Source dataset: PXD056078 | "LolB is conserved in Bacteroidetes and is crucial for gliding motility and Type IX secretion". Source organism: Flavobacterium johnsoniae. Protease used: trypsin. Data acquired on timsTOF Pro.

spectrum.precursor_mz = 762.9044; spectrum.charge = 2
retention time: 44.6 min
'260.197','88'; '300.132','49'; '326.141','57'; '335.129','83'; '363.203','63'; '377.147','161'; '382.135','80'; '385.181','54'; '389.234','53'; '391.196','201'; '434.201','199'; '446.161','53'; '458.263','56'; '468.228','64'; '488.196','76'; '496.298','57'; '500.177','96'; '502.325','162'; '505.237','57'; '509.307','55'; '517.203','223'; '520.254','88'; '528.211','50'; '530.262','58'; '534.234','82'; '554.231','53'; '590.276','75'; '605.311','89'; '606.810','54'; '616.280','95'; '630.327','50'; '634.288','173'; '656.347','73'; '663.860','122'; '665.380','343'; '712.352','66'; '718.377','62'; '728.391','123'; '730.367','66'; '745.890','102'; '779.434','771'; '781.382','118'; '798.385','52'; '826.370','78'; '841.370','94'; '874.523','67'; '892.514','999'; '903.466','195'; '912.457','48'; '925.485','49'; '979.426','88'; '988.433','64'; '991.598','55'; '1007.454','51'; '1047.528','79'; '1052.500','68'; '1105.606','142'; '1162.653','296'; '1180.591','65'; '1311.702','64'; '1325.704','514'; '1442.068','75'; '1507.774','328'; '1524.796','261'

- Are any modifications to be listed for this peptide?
  No modifications to list.

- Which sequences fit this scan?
    AQYGNVINYLEIK	0.99

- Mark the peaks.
  - y2, 260.197
- y3, 389.234
- internal-INY, 391.196
- internal-YGNV, 434.201
- y8^2+, 496.298
- y4, 502.325
- b5-NH3, 517.203
- b5, 534.234
- b6-NH3, 616.280
- y5, 665.380
- y12-H2O^2+, 718.377
- y6, 779.434
- y7, 892.514
- y8, 991.598
- y9, 1105.606
- y10, 1162.653
- y11, 1325.704

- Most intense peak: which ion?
  m/z 892.514 is y7: the last 7 residues (INYLEIK), charge 1+.